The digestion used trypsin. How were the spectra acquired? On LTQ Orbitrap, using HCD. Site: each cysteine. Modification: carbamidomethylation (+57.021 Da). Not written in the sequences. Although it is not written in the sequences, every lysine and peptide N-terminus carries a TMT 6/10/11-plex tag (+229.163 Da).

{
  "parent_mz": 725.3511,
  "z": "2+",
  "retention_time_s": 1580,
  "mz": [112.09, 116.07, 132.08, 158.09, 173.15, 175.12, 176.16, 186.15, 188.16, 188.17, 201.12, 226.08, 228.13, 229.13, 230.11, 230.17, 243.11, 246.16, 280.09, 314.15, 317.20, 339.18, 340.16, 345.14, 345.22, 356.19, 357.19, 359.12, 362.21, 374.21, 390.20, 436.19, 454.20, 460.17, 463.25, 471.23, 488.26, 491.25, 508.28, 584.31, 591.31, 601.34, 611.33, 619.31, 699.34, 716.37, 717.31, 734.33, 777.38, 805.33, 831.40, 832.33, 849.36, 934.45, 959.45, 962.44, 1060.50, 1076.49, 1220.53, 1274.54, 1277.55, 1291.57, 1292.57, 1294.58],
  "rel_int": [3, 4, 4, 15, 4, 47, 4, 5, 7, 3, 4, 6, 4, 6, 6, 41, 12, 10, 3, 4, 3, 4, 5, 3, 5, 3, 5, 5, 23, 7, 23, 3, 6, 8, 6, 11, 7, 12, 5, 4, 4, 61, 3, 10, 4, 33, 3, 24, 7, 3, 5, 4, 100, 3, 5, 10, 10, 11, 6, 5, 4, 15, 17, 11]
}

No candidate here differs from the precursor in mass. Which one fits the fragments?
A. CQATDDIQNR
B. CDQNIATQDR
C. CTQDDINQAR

The answer is C.

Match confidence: 0.99
What each peak is: {"112.09": "imm R-NH3", "158.09": "y1-NH3", "175.12": "y1", "228.13": "internal IN", "229.13": "y2-NH3", "230.11": "internal TQ", "230.17": "cleaved tag", "243.11": "internal NQ", "246.16": "y2", "314.15": "internal NQA", "345.14": "internal TQD", "356.19": "internal INQ", "357.19": "y3-NH3", "359.12": "internal QDD", "362.21": "a1", "374.21": "y3", "390.20": "b1", "460.17": "internal TQDD", "463.25": "a2", "471.23": "y4-NH3", "488.26": "y4", "491.25": "b2", "584.31": "y5-NH3", "591.31": "a3", "601.34": "y5", "619.31": "b3", "699.34": "y6-NH3", "716.37": "y6", "717.31": "b4-NH3", "734.33": "b4", "831.40": "y7", "832.33": "b5-NH3", "849.36": "b5", "934.45": "a6", "959.45": "y8", "962.44": "b6", "1060.50": "y9", "1076.49": "b7"}